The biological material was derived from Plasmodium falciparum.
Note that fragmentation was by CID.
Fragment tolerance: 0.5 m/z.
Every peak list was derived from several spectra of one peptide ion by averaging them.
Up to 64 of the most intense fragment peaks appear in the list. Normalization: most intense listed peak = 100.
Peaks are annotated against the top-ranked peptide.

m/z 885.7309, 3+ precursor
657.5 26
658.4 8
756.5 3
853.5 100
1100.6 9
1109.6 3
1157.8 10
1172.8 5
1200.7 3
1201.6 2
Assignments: y6 or y12++ 657.5, y7 756.5, p-H3PO4+++ 853.5, y21++ or b22-H3PO4++ 1157.8, y22-H3PO4++ 1172.8, y11 1200.7, y11 isotope 1201.6
Possible identities:
  NVKDGNDSSS[Phospho]EELDNTNVPTSKPK	20%
  NVKDGNDSS[Phospho]SEELDNTNVPTSKPK	15%
  NVKDGNDS[Phospho]SSEELDNTNVPTSKPK	15%
  NVKDGNDSSSEELDNT[Phospho]NVPTSKPK	5%
Same sequence; the site is what is uncertain.